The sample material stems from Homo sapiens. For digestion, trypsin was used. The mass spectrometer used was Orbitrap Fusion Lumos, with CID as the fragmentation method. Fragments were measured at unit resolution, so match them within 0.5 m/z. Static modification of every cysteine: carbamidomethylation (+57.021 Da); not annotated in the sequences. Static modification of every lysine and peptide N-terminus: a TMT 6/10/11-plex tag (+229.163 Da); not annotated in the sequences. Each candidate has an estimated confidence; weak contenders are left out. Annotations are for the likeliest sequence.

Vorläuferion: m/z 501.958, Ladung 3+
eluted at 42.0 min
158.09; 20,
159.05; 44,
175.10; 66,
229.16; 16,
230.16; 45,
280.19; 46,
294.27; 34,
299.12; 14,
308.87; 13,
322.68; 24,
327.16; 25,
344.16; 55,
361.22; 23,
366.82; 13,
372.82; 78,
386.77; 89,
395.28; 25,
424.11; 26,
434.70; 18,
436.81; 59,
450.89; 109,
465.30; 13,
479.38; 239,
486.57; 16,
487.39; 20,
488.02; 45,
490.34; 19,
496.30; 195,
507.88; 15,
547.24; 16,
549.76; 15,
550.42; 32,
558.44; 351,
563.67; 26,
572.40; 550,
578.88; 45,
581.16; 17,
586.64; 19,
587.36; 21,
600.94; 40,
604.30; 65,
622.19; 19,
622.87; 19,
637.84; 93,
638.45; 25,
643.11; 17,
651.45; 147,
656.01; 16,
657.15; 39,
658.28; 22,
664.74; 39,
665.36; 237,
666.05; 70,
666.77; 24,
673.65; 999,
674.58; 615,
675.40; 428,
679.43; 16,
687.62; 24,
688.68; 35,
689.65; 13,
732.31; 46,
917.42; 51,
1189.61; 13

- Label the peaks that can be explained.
  * 175.10 = y1 +R
* 361.22 = y2 +W
* 604.30 = y4 +GW
* 732.31 = y5 +Q
* 917.42 = y7 +GQ
* 587.36 = b1 +K
* 322.68 = b2 2+ +G
* 386.77 = b3 2+ +Q
* 450.89 = b4 2+ +Q
* 479.38 = b5 2+ +G
* 572.40 = b6 2+ +W
* 665.36 = b7 2+ +W
* 158.09 = y1-NH3
* 344.16 = y2-NH3
* 496.30 = prec-H2O 3+
* 159.05 = immonium W

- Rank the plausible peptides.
  KGQQGWWR (confidence 99%)